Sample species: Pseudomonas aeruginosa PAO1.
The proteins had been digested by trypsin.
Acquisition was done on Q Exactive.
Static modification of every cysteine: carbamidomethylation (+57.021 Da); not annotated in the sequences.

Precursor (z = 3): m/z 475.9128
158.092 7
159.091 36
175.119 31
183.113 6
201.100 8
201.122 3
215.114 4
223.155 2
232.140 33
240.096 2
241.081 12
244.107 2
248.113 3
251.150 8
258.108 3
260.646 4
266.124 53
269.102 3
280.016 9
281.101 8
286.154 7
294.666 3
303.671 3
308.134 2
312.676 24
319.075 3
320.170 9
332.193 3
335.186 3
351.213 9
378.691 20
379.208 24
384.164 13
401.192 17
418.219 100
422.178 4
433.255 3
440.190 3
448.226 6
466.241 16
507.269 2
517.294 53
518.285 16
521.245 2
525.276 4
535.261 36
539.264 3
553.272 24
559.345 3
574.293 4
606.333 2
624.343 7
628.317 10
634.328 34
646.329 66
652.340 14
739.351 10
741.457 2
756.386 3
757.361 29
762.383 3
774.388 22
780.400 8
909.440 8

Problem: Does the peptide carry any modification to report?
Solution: No, there is none to report.

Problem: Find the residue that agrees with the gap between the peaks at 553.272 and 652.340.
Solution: The observed gap, 99.068, agrees with the residue mass of valine (V), 99.068.

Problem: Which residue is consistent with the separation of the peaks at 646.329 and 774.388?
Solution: A gap of 128.059 fits glutamine (Q), residue mass 128.059.

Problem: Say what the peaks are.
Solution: y1-NH3+ at 158.092, imm(W) at 159.091, y1+ at 175.119, int(IS-H2O) at 183.113, y3-NH3++ at 201.100, int(IS) at 201.122, y2-NH3+ at 215.114, int(HI-CO) at 223.155, y2+ at 232.140, int(QE-H2O) at 240.096, int(WG) at 244.107, b3-H2O+ at 248.113, int(HI) at 251.150, int(QE) at 258.108, b3+ at 266.124, int(VW) at 286.154, a4+ at 351.213, y6-H2O++ at 378.691, b4+ at 379.208, y3-NH3+ at 401.192, y3+ at 418.219, b5-H2O+ at 448.226, b5+ at 466.241, a6+ at 525.276, b6-H2O+ at 535.261, b6+ at 553.272, a7+ at 624.343, y5-H2O+ at 628.317, b7-H2O+ at 634.328, y5+ at 646.329, b7+ at 652.340, y6-NH3+ at 757.361, b8-H2O+ at 762.383, y6+ at 774.388, b8+ at 780.400, b9+ at 909.440

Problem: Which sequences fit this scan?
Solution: AGHISSVQEVWGR
Confidence in the match: 99%

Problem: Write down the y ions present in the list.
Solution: y1, y2, y3, y5 and y6.